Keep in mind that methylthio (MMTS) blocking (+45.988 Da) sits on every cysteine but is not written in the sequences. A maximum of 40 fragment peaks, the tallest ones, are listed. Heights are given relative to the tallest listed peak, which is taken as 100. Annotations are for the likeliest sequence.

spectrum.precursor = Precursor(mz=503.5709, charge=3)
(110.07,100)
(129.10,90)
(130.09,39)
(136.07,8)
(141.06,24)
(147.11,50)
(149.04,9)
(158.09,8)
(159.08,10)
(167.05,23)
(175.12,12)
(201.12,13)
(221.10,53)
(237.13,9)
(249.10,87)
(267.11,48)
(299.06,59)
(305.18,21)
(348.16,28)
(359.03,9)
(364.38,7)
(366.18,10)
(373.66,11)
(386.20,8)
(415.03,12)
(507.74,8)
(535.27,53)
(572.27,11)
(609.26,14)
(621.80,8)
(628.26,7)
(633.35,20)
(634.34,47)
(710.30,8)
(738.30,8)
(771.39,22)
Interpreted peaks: imm H (110.07); y1-H2O (129.10); b2-H2O (249.10); y5 (535.27); y1 (147.11); b2 (267.11); y6 (634.34); y1-NH3 (130.09); b3-H2O (348.16); int(SA-H2O) (141.06); y7 (771.39); y3 (305.18); b5 (609.26); y2-NH3 (201.12); y10++ (572.27); int(SA) (159.08); b3 (366.18); int(HV) (237.13); y7++ (386.20); y11++ (621.80); b6 (738.30); a6 (710.30); y9++ (507.74)
Candidates, best first:
* EHVENEHVTESAK | 0.99
Molecular formula: C62H97N19O25
Calculated mass: 1507.6903 Da
Bond coverage: 9 of 12
Species: Saccharomyces cerevisiae
Residues the ladder does not order: E1-H2, T9-E10, S11-A12

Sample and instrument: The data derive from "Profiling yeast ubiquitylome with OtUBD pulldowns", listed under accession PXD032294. Source organism: Saccharomyces cerevisiae. Digestion was done with trypsin. Run on Q Exactive.